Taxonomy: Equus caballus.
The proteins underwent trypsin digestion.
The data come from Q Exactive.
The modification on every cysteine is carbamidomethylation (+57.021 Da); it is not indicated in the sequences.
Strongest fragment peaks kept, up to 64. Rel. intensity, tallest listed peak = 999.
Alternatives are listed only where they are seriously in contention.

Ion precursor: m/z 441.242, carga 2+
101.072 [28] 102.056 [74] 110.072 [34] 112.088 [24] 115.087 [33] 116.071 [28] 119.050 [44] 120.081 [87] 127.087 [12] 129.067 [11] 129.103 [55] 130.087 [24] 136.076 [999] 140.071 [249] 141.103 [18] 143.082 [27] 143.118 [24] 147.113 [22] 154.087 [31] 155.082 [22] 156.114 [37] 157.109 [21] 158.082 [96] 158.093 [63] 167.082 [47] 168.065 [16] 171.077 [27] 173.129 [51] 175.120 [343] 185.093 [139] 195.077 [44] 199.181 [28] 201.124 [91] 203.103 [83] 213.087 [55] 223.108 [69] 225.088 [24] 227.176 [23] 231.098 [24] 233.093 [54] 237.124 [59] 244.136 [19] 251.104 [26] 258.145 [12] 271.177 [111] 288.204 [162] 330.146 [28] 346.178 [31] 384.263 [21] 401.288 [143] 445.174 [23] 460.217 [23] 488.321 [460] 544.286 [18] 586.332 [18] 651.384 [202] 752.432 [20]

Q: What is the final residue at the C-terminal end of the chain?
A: The residue is arginine (R).

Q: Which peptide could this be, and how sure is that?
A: ETYSLLR
Probability correct: 99%
Runners-up: none close

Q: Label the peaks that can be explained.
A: 136.076 -> immonium Y; 488.321 -> y4; 175.120 -> y1; 651.384 -> y5; 288.204 -> y2; 401.288 -> y3; 271.177 -> y2-NH3; 201.124 -> int SL; 203.103 -> a2; 102.056 -> a1; 223.108 -> int YS-CO; 158.093 -> y1-NH3; 213.087 -> b2-H2O; 233.093 -> int YS-H2O; 173.129 -> int SL-CO; 199.181 -> int LL-CO; 251.104 -> int YS; 112.088 -> immonium R-NH3; 231.098 -> b2; 227.176 -> int LL; 384.263 -> y3-NH3; 157.109 -> y1-H2O; 752.432 -> y6